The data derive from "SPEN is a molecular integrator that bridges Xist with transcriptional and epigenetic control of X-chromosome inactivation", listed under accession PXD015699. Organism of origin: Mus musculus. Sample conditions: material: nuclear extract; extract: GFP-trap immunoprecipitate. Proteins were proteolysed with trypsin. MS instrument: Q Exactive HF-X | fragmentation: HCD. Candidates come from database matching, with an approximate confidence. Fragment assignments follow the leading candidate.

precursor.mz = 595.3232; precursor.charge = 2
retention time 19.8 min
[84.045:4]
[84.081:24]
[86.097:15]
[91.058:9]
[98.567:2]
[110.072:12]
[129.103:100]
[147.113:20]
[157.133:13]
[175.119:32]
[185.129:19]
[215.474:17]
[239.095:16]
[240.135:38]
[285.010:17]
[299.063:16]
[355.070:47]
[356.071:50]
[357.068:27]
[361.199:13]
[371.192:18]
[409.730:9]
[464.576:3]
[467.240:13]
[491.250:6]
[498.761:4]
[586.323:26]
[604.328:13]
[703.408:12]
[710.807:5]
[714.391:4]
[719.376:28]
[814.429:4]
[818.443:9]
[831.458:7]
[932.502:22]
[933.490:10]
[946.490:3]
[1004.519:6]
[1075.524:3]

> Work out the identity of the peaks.
y1 +K (147.113), y4 +EQS (491.250), y5 +L (604.328), y6 +V (703.408), y7 +Q (831.458), y8 +T (932.502), b5 (586.323), y1-18 (129.103), y7-17 (814.429), b2-18 (240.135), int LEQ (371.192), E-18 immonium (84.045), K-17 immonium (84.081), L/I immonium (86.097)

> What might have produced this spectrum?
EKTQVLEQSK (99%)